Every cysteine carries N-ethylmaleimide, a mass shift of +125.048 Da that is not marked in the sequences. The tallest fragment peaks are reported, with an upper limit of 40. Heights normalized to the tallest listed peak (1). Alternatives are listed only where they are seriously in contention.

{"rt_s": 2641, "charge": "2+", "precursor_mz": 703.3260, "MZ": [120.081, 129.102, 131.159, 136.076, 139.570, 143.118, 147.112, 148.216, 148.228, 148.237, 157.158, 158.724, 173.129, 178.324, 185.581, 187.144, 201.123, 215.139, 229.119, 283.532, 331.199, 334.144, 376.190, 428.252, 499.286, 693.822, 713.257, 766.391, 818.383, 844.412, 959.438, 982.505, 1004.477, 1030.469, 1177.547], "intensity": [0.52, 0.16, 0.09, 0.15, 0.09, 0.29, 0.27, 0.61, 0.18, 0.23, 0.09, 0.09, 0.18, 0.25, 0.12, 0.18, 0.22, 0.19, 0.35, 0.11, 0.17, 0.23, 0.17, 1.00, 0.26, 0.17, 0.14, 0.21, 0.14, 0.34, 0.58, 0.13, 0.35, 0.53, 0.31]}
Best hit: LDFADTEDAPPSK, 99%
Mods: none | Elemental formula: C61H92N14O24 | Calculated mass: 1404.6409 Da | Mass error: -2.4 ppm | Explained intensity: 53% | Precursor neutral mass: 1404.637 Da | Order taken from the database: L1-D2, T6-D8, P11-S12
Peak assignments: 120.081 (imm. F), 129.102 (y1-H2O), 147.112 (y1), 201.123 (a2), 229.119 (b2), 331.199 (y3), 376.190 (b3), 428.252 (y4), 499.286 (y5), 844.412 (y8), 959.438 (y9), 1030.469 (y10), 1177.547 (y11)

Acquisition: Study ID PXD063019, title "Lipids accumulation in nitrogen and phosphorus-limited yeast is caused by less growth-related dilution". Species listed for the study: Yarrowia lipolytica and Rhodotorula toruloides. Sample details: strain: IFO0880; material: cells; method: label-free data-dependent acquisition, Orbitrap Fusion Lumos. Proteins were proteolysed with trypsin. How were the ions fragmented? By HCD.